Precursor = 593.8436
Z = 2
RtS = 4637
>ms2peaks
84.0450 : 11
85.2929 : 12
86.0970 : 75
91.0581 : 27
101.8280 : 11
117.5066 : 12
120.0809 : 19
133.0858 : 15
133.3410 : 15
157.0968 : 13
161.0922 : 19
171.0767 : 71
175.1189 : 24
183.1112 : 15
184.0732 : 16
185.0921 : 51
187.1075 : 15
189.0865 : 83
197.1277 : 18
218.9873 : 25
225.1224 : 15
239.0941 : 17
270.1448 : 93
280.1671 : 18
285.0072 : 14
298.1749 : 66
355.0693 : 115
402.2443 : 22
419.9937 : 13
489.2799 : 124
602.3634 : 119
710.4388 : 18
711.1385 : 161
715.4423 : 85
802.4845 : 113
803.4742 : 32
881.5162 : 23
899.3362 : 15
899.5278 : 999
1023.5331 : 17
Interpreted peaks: 175.12 y1+; 402.24 y4+; 489.28 y5+; 602.36 y6+; 715.44 y7+; 802.48 y8+; 899.53 y9+; 189.09 b2+; 881.52 y9-H2O+; 171.08 b2-H2O+; 270.14 b3-H2O+; 161.09 a2+; 157.10 internal PS-CO; 185.09 internal PS; 187.11 internal SV; 197.13 internal VP; 280.17 internal PSL-H2O; 298.17 internal PSL; 86.10 Imm-L/I
Likeliest peptide: TSVPSLISGLGR, 99%
PTMs: none; Formula: C51H91N15O17; Calculated monoisotopic mass: 1185.6717 Da; Error: +0.8 ppm; Share of listed intensity explained: 77%; Bond coverage: 8 of 11; Observed mass: 1185.673 Da

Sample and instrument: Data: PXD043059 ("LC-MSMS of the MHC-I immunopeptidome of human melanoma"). The sample analysed here came from Homo sapiens. The peptides were analyzed without enzymatic digestion. Spectra were acquired on orbitrap.